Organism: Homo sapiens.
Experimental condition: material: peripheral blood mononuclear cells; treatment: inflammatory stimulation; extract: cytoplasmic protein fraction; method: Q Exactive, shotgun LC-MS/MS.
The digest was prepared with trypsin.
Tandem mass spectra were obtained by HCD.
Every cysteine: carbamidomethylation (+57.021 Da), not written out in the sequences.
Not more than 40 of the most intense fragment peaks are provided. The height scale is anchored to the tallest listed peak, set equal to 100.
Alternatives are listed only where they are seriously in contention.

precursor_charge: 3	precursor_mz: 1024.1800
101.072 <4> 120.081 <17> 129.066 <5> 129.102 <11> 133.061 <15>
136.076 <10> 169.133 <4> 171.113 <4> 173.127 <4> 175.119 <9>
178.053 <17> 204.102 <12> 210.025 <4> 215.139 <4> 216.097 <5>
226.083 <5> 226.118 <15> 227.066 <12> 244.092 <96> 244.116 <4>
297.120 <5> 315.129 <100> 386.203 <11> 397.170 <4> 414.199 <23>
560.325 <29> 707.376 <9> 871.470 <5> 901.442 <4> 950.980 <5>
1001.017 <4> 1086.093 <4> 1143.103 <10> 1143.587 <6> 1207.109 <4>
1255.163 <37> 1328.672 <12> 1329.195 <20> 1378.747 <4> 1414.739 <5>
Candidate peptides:
1. DQAVFPQN[+0.9840]GLVVSSVDVQSVEPVDQRTR (55%)
2. DQAVFPQNGLVVSSVDVQSVEPVDQRTR via the M+1 peak (30%)
Protein's organism: Homo sapiens
Annotated peaks, taking the likeliest candidate: 315.129 b(3)+, 244.092 b(2)+, 560.325 y(4)+, 414.199 b(4)+, 1329.195 y(24)++, 120.081 F immonium, 226.118 internal-PQ, 227.066 b(2)-NH3+, 386.203 a(4)+, 1143.103 y(21)++, 707.376 y(12)++, 175.119 y(1)+, 950.980 y(17)++, 226.083 b(2)-H2O+, 216.097 a(2)+, 297.120 b(3)-H2O+, 871.470 y(7)+, 397.170 b(4)-NH3+, 171.113 internal-AV, 101.072 Q immonium, 1207.109 y(22)++, 901.442 y(16)++